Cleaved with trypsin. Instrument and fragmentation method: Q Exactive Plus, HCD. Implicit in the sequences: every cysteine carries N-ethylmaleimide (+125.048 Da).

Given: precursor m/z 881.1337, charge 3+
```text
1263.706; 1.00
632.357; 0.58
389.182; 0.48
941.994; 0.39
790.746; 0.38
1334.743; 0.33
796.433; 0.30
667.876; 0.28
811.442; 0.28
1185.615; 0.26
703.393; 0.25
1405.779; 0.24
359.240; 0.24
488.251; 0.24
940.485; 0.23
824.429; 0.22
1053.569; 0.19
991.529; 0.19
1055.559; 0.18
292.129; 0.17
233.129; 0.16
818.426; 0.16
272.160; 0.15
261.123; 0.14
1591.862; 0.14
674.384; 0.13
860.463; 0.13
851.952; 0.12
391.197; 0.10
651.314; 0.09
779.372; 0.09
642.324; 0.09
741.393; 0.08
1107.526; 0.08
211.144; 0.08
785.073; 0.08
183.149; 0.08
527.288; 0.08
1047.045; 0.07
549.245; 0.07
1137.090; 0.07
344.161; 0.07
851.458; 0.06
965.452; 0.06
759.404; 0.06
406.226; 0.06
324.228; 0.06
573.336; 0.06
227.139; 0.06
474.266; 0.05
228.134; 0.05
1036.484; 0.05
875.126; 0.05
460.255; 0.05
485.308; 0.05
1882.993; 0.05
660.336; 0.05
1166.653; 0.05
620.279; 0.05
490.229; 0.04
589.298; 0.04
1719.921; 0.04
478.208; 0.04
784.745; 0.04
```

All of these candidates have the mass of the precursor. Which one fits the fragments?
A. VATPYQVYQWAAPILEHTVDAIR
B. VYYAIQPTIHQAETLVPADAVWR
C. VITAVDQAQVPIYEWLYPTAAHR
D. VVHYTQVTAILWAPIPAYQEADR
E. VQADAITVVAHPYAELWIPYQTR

Option A. The b and y ion matches total 29 for A, 0 for B, 0 for C, 1 for D and 1 for E.

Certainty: 99%
What each peak is:
1263.706  y11
632.357  y11²⁺
389.182  int(PYQ)
941.994  y16²⁺
790.746  y20³⁺
1334.743  y12
796.433  y14²⁺
667.876  y12²⁺
811.442  y7
1185.615  y20²⁺
703.393  y13²⁺
1405.779  y13
359.240  y3
488.251  int(PYQV)
940.485  y8
824.429  y21³⁺
1053.569  y9
991.529  y17²⁺
1055.559  y18²⁺
292.129  int(YQ)
233.129  int(PY-CO)
272.160  b3
261.123  int(PY)
1591.862  y14
674.384  y6
860.463  y15²⁺
851.952  y15-NH3²⁺
391.197  int(YQV)
651.314  int(PYQVY)
779.372  int(PYQVYQ)
642.324  b6-H2O
741.393  b7-H2O
211.144  int(PI)
183.149  int(PI-CO)
527.288  y9²⁺
1047.045  y18-NH3²⁺
549.245  int(YQWA)
1137.090  y19²⁺
851.458  y15-H2O²⁺
759.404  b7
406.226  y7²⁺
324.228  int(PIL)
573.336  y5
474.266  y4
228.134  int(QV)
875.126  parent-H2O³⁺
1882.993  y16
660.336  b6
1166.653  y10
490.229  int(TPYQ)
1719.921  y15
478.208  int(YQW)